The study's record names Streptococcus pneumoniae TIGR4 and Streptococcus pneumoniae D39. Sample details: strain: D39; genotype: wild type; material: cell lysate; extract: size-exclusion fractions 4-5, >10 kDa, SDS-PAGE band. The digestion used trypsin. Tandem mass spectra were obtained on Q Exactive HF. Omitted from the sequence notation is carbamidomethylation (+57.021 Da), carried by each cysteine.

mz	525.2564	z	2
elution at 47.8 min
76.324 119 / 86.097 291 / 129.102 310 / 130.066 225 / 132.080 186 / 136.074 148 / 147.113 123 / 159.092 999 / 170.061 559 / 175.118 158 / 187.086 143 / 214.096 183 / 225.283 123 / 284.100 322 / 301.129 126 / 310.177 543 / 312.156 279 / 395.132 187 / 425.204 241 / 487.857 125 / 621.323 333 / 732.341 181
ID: WNQPVDYK (confident)
Intensity explained: 58%
Cleavages seen: 5 of 7
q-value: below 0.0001
Source protein: Endopeptidase O (pepO, A0A0H2ZQ35)
Protein positions: 420-427
Species: Streptococcus pneumoniae
Residues whose order the peaks leave open: W1-N2, P4-V5
Ion assignments: 159.092 -> imm W, 310.177 -> y2, 621.323 -> y5, 284.100 -> b2-NH3, 129.102 -> y1-H2O, 312.156 -> int. PVD, 425.204 -> y3, 136.074 -> imm Y, 301.129 -> b2, 147.113 -> y1